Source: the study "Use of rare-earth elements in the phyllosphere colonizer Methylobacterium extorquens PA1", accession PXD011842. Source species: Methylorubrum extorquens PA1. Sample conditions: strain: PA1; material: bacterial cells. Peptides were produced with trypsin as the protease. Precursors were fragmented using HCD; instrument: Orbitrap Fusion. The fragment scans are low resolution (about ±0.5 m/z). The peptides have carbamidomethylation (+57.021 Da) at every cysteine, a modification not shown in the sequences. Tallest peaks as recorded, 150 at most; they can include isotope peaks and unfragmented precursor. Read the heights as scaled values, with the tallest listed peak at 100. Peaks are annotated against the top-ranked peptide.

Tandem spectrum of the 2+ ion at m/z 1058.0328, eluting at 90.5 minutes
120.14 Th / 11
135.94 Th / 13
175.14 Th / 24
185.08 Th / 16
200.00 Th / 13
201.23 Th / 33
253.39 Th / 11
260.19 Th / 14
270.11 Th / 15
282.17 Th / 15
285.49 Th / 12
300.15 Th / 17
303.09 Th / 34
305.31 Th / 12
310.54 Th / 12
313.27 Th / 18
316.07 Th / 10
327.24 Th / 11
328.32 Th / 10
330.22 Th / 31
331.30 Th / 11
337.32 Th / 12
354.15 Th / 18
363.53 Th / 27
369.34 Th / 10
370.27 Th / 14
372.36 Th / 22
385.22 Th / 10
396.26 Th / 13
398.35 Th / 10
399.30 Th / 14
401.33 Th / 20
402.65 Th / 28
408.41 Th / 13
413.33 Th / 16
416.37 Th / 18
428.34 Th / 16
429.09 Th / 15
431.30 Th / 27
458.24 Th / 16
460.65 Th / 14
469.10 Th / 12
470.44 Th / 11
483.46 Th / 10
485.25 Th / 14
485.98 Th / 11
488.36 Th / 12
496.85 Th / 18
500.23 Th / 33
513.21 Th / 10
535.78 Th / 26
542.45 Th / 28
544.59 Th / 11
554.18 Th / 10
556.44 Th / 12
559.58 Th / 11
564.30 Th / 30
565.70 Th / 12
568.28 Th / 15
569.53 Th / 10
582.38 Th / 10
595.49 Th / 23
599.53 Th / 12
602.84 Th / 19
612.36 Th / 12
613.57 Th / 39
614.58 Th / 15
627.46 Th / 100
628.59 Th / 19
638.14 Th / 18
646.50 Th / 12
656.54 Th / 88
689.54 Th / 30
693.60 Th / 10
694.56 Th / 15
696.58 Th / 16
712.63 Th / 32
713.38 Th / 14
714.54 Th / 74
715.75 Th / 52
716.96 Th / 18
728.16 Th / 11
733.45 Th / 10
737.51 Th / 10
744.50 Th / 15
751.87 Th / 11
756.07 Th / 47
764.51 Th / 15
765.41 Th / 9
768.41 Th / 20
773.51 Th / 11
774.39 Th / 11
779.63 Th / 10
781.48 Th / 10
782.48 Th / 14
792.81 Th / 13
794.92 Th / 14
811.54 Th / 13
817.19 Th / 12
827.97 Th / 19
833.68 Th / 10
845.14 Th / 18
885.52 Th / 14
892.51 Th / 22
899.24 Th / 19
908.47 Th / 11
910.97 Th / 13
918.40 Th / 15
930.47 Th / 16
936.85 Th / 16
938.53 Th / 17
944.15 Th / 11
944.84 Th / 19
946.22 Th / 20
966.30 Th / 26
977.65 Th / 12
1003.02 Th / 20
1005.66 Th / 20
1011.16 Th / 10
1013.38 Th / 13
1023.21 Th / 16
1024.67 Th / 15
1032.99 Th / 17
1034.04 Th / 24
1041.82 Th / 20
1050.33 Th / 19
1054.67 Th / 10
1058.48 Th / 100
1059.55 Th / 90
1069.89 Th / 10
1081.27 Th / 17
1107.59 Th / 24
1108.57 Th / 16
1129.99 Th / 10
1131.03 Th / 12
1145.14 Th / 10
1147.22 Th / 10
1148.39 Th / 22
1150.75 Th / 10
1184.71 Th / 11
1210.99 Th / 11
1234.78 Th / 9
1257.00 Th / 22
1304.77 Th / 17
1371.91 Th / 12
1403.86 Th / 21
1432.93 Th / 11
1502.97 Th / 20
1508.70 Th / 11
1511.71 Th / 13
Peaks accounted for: y1 +R = 175.14; y2 +Q = 303.09; y3 +Q = 431.30; y5 +PV = 627.46; y6 +S = 714.54; y11 = 1304.77; y12 +V = 1403.86; y13 +V = 1502.97; b2 +AE = 201.23; b3 +E = 330.22; b5 +IG = 500.23; b6 +L = 613.57; b7 +V = 712.63; b8 +V = 811.54; y3-18 = 413.33; b6-18 = 595.49; b7-18 = 694.56; b6+i = 614.58; y5+i = 628.59
Match: AEEIGLVVMDCALSPVQQR
P(correct): 99%
PTMs: only the fixed ones
Elemental formula: C89H151N25O30S2
Theoretical neutral mass: 2114.0500 Da
Cleavages seen: 11 of 18
Protein: GTPase HflX (hflX, A0A2N9AQC5)
Protein positions: 102-120
Organism: Methylorubrum extorquens
Neutral mass: 2114.051 Da
Order taken from the database: A1-E2, I4-G5, M9-L13, P15-V16